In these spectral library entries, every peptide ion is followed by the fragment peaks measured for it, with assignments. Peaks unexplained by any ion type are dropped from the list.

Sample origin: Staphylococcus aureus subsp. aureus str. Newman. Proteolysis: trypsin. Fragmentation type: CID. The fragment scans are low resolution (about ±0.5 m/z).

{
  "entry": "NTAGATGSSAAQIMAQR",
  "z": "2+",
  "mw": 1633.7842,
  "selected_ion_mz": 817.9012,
  "m_z": [374.3, 415.4, 498.2, 505.3, 516.4, 556.3, 573.3, 618.4, 619.3, 710.5, 729.4, 746.5, 808.8, 888.6, 975.6, 999.6, 1017.6, 1062.6, 1063.7, 1119.6, 1130.6, 1220.8, 1261.6, 1348.8, 1442.7],
  "i": [33, 26, 24, 86, 22, 18, 19, 50, 17, 65, 16, 69, 93, 63, 70, 22, 29, 46, 21, 100, 47, 95, 71, 50, 15],
  "assignment": ["y3+", "b5+", "b6-H2O+", "y4+", "b6+", "b7-NH3+", "b7+", "y5+", "y5+ M+1", "y15++", "b9-H2O+ or y6-NH3+", "y6+", "precursor-H2O++", "y8+", "y9+", "b12-H2O+", "b12+", "y10+", "y10+ M+1", "y11+", "b13+", "y12+", "b14+", "y14+", "b16-H2O+"]
}
How sure: 99%

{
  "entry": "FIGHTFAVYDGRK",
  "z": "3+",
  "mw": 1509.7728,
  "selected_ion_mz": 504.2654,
  "m_z": [233.2, 261.2, 360.2, 369.2, 475.2, 476.4, 528.9, 597.5, 617.0, 626.0, 638.4, 639.4, 682.6, 774.5, 775.5, 873.5, 874.6],
  "i": [13, 4, 3, 2, 6, 2, 4, 5, 13, 100, 9, 2, 9, 4, 2, 3, 2],
  "assignment": ["a2+", "b2+", "y3+", "y6++", "y4+", "y4+ M+1", "y9++", "y10++", "y11-H2O++", "y11++", "y5+", "y5+ M+1", "y12++", "b7+", "b7+ M+1", "b8+", "b8+ M+1"]
}
How sure: 99%

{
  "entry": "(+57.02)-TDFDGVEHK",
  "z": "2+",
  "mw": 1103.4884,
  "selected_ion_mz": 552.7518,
  "m_z": [246.1, 256.1, 266.1, 274.1, 284.2, 395.3, 413.2, 416.4, 421.3, 473.7, 536.2, 544.0, 569.3, 570.3, 684.4, 685.3, 692.3, 813.5, 831.4, 832.4, 946.4, 947.4],
  "i": [6, 6, 6, 41, 10, 4, 10, 15, 5, 6, 38, 100, 40, 10, 32, 12, 7, 7, 100, 42, 12, 5],
  "assignment": ["a2+", "b2-H2O+", "y2-H2O+", "b2+", "y2+", "y3-H2O+", "y3+", "y7++", "b3+", "y8++", "b4+", "precursor-H2O++", "y5+", "y5+ M+1", "y6+", "y6+ M+1", "b6+", "y7-H2O+", "y7+", "y7+ M+1", "y8+", "y8+ M+1"]
}
How sure: 85%